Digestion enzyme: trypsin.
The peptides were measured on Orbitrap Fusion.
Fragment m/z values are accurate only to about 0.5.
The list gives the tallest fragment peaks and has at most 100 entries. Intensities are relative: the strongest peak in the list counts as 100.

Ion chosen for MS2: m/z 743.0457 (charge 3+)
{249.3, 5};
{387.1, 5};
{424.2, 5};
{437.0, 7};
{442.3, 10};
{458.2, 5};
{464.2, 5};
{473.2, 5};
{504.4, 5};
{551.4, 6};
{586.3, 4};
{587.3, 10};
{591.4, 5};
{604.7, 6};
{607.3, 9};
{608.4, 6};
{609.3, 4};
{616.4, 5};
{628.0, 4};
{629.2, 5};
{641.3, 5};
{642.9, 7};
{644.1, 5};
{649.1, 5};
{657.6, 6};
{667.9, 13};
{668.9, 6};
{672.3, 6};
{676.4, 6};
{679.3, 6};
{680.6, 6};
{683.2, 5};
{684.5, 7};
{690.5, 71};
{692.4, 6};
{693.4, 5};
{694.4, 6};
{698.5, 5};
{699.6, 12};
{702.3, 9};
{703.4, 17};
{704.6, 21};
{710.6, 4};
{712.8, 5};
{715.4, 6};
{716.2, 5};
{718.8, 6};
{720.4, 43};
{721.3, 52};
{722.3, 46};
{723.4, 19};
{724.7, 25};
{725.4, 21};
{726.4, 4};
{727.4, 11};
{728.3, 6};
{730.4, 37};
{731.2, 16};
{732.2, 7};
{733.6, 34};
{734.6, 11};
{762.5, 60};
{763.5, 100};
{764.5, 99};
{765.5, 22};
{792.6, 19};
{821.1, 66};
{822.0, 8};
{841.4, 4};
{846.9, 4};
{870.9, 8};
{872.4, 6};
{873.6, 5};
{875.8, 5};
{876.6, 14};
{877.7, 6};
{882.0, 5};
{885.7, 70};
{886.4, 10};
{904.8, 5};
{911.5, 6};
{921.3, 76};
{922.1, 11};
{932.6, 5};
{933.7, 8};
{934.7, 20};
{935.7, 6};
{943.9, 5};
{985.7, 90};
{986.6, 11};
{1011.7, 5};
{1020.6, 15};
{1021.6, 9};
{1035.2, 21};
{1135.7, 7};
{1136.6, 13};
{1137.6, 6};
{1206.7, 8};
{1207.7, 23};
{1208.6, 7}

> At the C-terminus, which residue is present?
K, that is, lysine.

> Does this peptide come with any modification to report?
No.

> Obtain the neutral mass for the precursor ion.
2226.115 Da, found by subtracting 1.00728 from the m/z and multiplying the difference by 3.

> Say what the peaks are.
m/z 985.7: y19^2+
m/z 921.3: y18^2+
m/z 690.5: y20^3+ or y13-H2O^2+
m/z 885.7: y17^2+
m/z 821.1: y16^2+
m/z 1035.2: y20^2+
m/z 792.6: y15^2+
m/z 876.6: y17-H2O^2+
m/z 699.6: y13^2+
m/z 587.3: b6
m/z 870.9: b18^2+
m/z 642.9: y12^2+
m/z 458.2: b5
m/z 387.1: b4

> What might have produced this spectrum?
SAVEAEGGEITVAAVHSMELVK
Est. probability: 0.95

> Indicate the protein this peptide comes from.
Uncharacterized protein (KP509_30G051600, A0A8T2R2D8), residues 314 to 335.

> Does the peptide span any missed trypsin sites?
Count: 0.

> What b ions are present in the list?
b4, b5, b6 and b18.

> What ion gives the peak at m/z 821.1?
That's y16^2+ at m/z 821.1, in other words the last 16 residues (GGEITVAAVHSMELVK), charge 2+.